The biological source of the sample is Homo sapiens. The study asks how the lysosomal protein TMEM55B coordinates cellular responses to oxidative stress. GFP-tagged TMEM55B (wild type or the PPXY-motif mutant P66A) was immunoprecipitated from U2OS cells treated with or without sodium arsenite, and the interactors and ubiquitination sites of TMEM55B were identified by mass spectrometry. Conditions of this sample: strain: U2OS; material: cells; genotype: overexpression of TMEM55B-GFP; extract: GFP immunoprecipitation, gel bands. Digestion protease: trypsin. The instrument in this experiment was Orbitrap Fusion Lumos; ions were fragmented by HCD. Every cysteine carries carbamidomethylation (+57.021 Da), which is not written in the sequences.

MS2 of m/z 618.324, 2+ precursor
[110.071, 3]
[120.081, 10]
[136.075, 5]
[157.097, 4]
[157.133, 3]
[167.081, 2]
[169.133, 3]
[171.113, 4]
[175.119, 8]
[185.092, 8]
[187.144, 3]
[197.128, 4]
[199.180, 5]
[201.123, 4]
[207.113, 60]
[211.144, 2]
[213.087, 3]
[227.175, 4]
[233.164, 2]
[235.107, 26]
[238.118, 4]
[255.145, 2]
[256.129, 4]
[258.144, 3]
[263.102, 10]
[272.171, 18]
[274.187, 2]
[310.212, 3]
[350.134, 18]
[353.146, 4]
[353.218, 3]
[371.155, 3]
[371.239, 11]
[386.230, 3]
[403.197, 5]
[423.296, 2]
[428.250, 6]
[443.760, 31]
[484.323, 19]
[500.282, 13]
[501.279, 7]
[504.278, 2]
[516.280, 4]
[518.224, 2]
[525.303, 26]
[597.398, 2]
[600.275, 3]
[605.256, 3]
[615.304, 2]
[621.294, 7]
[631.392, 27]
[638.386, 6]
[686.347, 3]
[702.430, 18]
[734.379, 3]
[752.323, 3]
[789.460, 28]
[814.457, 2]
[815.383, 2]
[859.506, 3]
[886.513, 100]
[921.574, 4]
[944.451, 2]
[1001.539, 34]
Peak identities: 120.081 -> Imm-F | 157.097 -> internal PS-28 | 167.081 -> internal PS-18 | 169.133 -> internal VP-28 | 175.119 -> y1 | 185.092 -> internal PS | 197.128 -> internal VP | 207.113 -> a2 | 213.087 -> internal DP | 235.107 -> b2 | 238.118 -> internal PSA-18 | 255.145 -> y2-17 | 256.129 -> internal PSA | 263.102 -> internal FD | 272.171 -> y2 | 310.212 -> internal LVP | 350.134 -> b3 | 371.155 -> internal DPSA | 371.239 -> y3 | 386.230 -> y7-18^2 | 403.197 -> internal PSAF | 443.760 -> y8^2 | 484.323 -> y4 | 501.279 -> y9^2 | 516.280 -> internal PSAFL | 605.256 -> b6 | 631.392 -> y5 | 702.430 -> y6 | 752.323 -> b7 | 789.460 -> y7 | 886.513 -> y8 | 1001.539 -> y9
Leading candidate: SFDPSAFLVPR, near certain, 99%
Formula: C58H86N14O16
Theoretical neutral mass: 1234.6346 Da
Intensity explained: 77%
Bonds covered: 9 of 10
Neutral mass: 1234.633 Da
Peptide ends: one end was not made by the enzyme